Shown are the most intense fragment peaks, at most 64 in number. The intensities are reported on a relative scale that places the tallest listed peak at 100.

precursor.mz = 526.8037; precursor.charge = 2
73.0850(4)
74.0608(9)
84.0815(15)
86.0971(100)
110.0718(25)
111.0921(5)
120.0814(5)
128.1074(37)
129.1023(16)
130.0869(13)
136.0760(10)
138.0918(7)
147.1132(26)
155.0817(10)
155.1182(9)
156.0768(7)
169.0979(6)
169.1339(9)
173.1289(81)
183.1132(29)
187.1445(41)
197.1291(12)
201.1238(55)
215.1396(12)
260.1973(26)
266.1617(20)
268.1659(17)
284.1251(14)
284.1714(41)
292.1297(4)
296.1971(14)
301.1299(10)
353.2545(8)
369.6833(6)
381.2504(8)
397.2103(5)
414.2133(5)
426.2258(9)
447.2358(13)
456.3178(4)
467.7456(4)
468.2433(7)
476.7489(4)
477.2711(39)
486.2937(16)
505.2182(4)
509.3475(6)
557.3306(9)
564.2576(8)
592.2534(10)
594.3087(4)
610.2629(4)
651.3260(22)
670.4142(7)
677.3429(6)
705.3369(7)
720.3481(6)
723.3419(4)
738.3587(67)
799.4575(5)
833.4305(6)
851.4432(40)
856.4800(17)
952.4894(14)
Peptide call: VPGEIAPEIK, 99%
Modifications: none
Calculated mass: 1051.5914 Da
Precursor error: +1.4 ppm
Intensity explained: 32%
Cleavages seen: 8 of 9
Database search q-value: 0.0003
Protein: Putative oxaloacetate decarboxylase (PBR_1818, D8DUR7)
Taxon: Segatella baroniae
Stretches of unproven order: P7-E8
Peak assignments: 86.0971: imm(L/I); 477.2711: y9^2; 147.1132: y1; 260.1973: y2; 856.4800: y8; 129.1023: y1-18; 486.2937: y4; 84.0815: imm(K-17); 284.1251: internal-PGE; 130.0869: y1-17; 197.1291: b2; 557.3306: y5; 169.1339: a2; 468.2433: internal-PGEIA; 670.4142: y6; 397.2103: internal-PGEI; 799.4575: y7
Likely co-fragmented peptide: VTLSGFYHK, 2+, precursor 526.28. Ions: 201.1238: b2; 284.1714: y2; 447.2358: y3; 594.3087: y4; 651.3260: y5; 738.3587: y6; 851.4432: y7; 952.4894: y8

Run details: Biological source: Segatella baroniae B14. Sample conditions: strain: B14; material: cells; medium: M2-B. The digesting enzyme was trypsin. The instrument was Q Exactive HF, and the fragmentation method was HCD.